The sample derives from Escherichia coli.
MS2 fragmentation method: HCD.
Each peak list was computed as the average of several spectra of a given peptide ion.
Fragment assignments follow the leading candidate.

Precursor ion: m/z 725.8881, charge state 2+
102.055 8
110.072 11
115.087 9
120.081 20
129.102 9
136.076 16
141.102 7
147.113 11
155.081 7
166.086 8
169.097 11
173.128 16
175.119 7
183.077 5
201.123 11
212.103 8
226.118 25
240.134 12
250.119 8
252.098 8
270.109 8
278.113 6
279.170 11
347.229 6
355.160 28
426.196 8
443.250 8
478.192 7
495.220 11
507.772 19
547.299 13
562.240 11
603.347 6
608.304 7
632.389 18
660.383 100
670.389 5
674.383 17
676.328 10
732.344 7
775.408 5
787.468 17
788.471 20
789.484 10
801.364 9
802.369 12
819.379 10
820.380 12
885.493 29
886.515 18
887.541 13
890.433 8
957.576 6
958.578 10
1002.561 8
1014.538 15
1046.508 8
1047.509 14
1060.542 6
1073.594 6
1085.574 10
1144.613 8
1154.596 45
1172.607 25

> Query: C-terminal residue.
Phenylalanine [F].

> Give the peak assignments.
166.086: y1 +F
279.170: y2 +I
547.299: b5
660.383: b6 +L
885.493: b8 +PQ
443.250: b8²⁺
1014.538: b9 +E
507.772: b9²⁺
1085.574: b10 +A
1172.607: b11 +S
676.328: y6-H2O
1154.596: b11-H2O
632.389: a6
1144.613: a11
355.160: internal PQE
426.196: internal PQEA
102.055: imm(E)
120.081: imm(F)
136.076: imm(Y)

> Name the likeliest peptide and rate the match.
RGIGYLPQEASIF, 0.99

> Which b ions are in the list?
b5, b6, b8, b9, b10 and b11.

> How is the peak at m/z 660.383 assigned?
m/z 660.383, ion b6, the first 6 residues (RGIGYL), charge 1+.